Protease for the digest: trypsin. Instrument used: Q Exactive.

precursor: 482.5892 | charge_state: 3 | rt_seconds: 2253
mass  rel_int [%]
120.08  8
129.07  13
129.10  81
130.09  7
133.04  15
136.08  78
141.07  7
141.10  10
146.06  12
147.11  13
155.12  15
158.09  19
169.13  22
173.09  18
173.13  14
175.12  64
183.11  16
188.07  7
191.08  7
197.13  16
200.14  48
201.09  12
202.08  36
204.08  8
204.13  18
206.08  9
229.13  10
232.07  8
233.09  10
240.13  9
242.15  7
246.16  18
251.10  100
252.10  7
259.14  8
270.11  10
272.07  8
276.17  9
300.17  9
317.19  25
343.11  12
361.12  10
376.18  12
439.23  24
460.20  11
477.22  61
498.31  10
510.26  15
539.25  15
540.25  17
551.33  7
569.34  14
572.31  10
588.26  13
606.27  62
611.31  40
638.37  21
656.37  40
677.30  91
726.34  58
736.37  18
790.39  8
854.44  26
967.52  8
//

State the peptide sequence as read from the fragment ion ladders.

The precursor, m/z 482.5892 with charge state 3+, has neutral mass 1444.746 Da.

Starting from water plus a proton (19.018), the y series reads from the C-terminus:
y1 175.12: +156.10 = R
y2 246.16: +71.04 = A
y3 317.19: +71.03 = A
y4 477.22: +160.03 = C(+57.02)
y5 606.27: +129.05 = E
y6 677.30: +71.03 = A
y7 790.39: +113.09 = L/I
Spacing between the final y ion and MH+: 655.36 = an unread stretch

b series read N-terminus first; origin at a proton (1.007):
b(n) 498.31: +497.30 = an unread stretch
b(n) 569.34: +71.03 = A
b(n) 656.37: +87.03 = S

Reading, N- to C-terminus: <gap 497.30>ASLAEC(+57.02)AAR (unresolved stretches are given as masses). Any L could be I.

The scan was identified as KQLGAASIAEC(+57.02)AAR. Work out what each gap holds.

497.30 Da is KQLGA, whose residues add up to 497.296.
Total: 1444.746 Da calculated, 1444.746 Da from the precursor.

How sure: firm, 99%
Assigned peaks: b2-18^2+ 120.08, imm C(cam) 133.04, y1-17 158.09, y1 175.12, y2-17 229.13, b2-17 240.13, int. LGA 242.15, y2 246.16, b6-18^2+ 276.17, y3-17 300.17, y3 317.19, int. AEC(+57.02)-18 343.11, int. AEC(+57.02) 361.12, y4-17 460.20, y4 477.22, b5 498.31, b6-18 551.33, b6 569.34, y5-18 588.26, y5 606.27, b7-18 638.37, b7 656.37, y6 677.30, y7 790.39